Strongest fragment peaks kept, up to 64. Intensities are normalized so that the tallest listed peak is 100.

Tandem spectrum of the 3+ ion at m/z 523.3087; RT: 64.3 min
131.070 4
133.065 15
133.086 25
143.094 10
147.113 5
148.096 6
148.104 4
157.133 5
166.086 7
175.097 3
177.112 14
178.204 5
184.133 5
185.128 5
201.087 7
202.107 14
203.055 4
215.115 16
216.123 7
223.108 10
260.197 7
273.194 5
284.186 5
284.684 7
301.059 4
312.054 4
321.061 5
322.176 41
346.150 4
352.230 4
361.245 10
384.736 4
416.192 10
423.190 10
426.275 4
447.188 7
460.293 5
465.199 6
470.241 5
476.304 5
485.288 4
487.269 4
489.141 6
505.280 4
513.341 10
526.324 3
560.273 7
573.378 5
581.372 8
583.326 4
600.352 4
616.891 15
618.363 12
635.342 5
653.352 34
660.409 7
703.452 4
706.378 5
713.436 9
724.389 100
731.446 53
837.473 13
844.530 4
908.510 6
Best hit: FAKIISAIAEYTIK (0.99)
Mods: none | Chemical formula: C75H122N16O20 | Mass error: +1.4 ppm | Cleavages seen: 9 of 13 | Taxon: Physcomitrium patens | Precursor neutral mass: 1566.904 Da
Ion assignments: y1 at 147.113; internal AI-CO at 157.133; internal AI at 185.128; internal AE at 201.087; y2 at 260.197; y3 at 361.245; b4 at 460.293; internal AEYT at 465.199; b5 at 573.378; y5-H2O at 635.342; y5 at 653.352; b6 at 660.409; a7 at 703.452; y6-H2O at 706.378; b7-H2O at 713.436; y6 at 724.389; b7 at 731.446; y7 at 837.473; b8 at 844.530; y8 at 908.510

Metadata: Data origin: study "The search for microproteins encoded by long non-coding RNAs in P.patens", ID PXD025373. Organism of origin: Physcomitrium patens. Sample conditions: material: gametophore; extract: endogenous peptides. The samples were not digested with a protease. Spectra were acquired by HCD fragmentation; the instrument was Q Exactive HF.